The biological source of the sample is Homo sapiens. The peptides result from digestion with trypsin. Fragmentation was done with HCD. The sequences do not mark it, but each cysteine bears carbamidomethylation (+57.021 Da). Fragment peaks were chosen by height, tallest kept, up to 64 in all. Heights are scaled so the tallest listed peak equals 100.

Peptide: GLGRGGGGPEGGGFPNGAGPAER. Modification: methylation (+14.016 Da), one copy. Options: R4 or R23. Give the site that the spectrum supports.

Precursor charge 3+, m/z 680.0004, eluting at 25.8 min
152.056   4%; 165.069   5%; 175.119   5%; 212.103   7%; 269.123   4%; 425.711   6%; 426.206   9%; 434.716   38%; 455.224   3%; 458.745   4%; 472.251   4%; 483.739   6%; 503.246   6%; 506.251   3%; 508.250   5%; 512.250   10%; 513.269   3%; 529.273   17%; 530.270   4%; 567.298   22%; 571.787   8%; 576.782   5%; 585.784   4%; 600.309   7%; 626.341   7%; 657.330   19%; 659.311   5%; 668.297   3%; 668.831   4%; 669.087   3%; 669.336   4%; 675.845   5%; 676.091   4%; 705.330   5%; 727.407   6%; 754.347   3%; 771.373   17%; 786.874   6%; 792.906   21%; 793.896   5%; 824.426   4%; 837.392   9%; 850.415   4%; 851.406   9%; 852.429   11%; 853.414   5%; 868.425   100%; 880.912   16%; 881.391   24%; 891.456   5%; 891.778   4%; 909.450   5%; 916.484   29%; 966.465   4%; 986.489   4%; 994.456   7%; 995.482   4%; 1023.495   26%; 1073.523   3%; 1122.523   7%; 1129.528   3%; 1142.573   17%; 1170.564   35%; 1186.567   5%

The site is R4: GLGR(me)GGGGPEGGGFPNGAGPAER. The fragment evidence, y9^2 at 434.716, y9 at 868.425 and b14 at 1170.564, agrees with R4 but not with R23.

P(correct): 99%
Matched peaks:
| m/z | ion |
|---|---|
| 175.119 | y1 |
| 212.103 | int PN |
| 269.123 | int PNG |
| 425.711 | y9-H2O^2 |
| 426.206 | y9-NH3^2 |
| 434.716 | y9^2 |
| 455.224 | b11^2 |
| 472.251 | y4 |
| 483.739 | b12^2 |
| 503.246 | b13-H2O^2 |
| 508.250 | y10^2 |
| 512.250 | b13^2 |
| 529.273 | y5 |
| 576.782 | b14-H2O^2 |
| 585.784 | b14^2 |
| 600.309 | y6 |
| 626.341 | b8 |
| 657.330 | y7 |
| 754.347 | y8-NH3 |
| 771.373 | y8 |
| 850.415 | y9-H2O |
| 851.406 | y9-NH3 |
| 852.429 | b10 |
| 868.425 | y9 |
| 909.450 | b11 |
| 966.465 | b12 |
| 1023.495 | b13 |
| 1129.528 | y12 |
| 1142.573 | a14 |
| 1170.564 | b14 |
| 1186.567 | y13 |